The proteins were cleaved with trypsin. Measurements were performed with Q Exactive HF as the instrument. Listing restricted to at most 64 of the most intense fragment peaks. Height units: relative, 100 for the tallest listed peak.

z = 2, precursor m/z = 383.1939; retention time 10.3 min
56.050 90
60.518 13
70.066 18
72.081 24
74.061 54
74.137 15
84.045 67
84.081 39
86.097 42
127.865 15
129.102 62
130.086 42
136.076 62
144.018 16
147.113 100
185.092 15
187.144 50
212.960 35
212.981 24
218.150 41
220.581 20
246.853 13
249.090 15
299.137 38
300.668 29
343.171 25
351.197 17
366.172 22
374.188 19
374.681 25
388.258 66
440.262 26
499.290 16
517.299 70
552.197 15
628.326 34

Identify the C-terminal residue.
Lysine, K.

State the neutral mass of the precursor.
It comes to 764.373 Da, via (m/z − 1.00728) × 2.

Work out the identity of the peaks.
147.113: y1 +K | 218.150: y2 +A | 388.258: y4 +GL | 517.299: y5 +E | 249.090: b2 +M(+15.99)T | 129.102: y1-H2O | 130.086: y1-NH3 | 499.290: y5-H2O | 300.668: y6-H2O²⁺ | 185.092: b2-CH4SO | 351.197: precursor-CH4SO²⁺ | 374.188: precursor-H2O²⁺ | 374.681: precursor-NH3²⁺ | 74.061: T immonium | 84.045: E-H2O immonium | 84.081: K-NH3 immonium | 86.097: L/I immonium

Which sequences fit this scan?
{"M(+15.99)TEGLAK": "99%"}

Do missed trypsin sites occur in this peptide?
None.

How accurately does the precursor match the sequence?
From the calculated m/z, 383.1942, an error of -0.8 ppm follows.